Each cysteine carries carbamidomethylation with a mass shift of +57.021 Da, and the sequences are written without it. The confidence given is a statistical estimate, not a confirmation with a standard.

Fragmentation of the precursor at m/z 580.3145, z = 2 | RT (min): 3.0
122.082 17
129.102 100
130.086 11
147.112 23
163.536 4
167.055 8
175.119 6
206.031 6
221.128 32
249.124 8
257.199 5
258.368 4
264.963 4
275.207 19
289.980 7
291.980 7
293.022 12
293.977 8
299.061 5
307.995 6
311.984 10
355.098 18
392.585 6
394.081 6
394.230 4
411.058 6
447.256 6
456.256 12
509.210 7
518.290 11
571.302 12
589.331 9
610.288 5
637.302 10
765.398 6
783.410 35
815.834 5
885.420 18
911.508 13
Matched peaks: y1 +K = 147.112, y2 +K = 275.207, y4 +GD = 447.256, y5 +A = 518.290, y6 +A = 589.331, y8 +GH = 783.410, y9 +K = 911.508, y9²⁺ = 456.256, b2 +TF = 249.124, b5 +KGH = 571.302, b9 = 885.420, y1-H2O = 129.102, y1-NH3 = 130.086, y2-H2O = 257.199, y8-H2O = 765.398, a2 = 221.128
Proposed peptides: {"TFKGHAAGDKK": "99%"}
PTMs: none
Error: -0.1 ppm
Explained intensity: 65%
Bond coverage: 7 of 10
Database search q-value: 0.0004
Precursor neutral mass: 1158.614 Da

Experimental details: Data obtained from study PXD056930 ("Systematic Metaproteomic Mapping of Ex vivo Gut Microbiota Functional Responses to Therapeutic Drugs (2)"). Recorded for this sample: organism: human gut metagenome; material: feces (ex vivo cultured gut microbiota). The protein sample was treated with trypsin for digestion. The instrument in this experiment was Orbitrap Exploris 480; ions were fragmented by HCD.